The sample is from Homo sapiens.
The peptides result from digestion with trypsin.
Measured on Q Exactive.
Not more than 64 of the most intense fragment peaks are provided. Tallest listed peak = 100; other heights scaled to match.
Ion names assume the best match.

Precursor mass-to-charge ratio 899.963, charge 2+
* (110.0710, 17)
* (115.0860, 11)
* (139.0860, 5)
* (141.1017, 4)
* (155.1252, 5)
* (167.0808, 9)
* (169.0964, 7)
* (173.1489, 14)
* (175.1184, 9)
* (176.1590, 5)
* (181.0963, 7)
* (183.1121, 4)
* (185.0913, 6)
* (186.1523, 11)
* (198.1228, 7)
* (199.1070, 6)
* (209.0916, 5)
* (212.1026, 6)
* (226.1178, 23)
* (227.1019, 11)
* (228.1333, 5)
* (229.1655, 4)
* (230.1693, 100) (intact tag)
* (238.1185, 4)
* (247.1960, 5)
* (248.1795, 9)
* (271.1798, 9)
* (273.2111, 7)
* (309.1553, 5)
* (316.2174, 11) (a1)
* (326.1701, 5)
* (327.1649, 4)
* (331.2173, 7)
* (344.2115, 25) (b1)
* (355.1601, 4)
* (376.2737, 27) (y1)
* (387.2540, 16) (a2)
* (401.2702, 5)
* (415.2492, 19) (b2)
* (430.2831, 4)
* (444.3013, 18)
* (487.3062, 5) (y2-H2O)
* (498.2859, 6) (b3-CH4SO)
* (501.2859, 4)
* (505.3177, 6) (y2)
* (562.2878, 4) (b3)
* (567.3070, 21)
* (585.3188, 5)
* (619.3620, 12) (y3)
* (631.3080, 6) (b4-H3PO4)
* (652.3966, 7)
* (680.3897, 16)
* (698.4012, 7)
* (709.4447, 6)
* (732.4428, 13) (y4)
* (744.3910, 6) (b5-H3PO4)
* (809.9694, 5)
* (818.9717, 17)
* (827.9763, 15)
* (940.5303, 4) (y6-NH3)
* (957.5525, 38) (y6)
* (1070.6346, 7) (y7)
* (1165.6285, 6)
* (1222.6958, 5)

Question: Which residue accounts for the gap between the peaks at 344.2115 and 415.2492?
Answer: A residue mass of 71.0371, that of alanine (A), matches the observed gap of 71.0377.

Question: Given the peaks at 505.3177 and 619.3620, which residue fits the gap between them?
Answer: The peaks are 114.0443 apart, matching asparagine (N) with residue mass 114.0429.

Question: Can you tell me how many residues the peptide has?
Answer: Length: 11 residues.

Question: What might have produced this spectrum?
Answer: [+229.1629]-NAM[+15.9949]S[+79.9663]LPQLNEK[+229.1629] (prob. 0.99)

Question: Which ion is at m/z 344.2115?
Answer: The identity of the m/z 344.2115 peak is b1: the first residue (N), charge 1+.